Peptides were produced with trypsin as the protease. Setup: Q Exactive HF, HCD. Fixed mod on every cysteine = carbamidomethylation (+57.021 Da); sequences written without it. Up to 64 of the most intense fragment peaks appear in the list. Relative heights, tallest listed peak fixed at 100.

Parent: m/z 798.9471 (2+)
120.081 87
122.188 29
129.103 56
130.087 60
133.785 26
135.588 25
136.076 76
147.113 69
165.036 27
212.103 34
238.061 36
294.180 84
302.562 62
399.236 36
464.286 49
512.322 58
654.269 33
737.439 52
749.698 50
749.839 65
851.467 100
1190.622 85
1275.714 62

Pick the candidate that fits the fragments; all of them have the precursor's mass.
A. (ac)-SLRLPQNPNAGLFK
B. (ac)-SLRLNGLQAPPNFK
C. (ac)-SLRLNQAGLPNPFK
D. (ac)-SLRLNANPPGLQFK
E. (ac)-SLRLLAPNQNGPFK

Selected: A, (ac)-SLRLPQNPNAGLFK. Ion matches (b and y): 8 for A, 4 for B, 4 for C, 4 for D and 4 for E.

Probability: 99%
Interpreted peaks: 120.081: immonium F | 129.103: y1-18 | 130.087: y1-17 | 147.113: y1 | 212.103: int(NP) | 294.180: y2 | 399.236: b3 | 464.286: y4 | 512.322: b4 | 737.439: b6 | 851.467: b7 | 1190.622: b11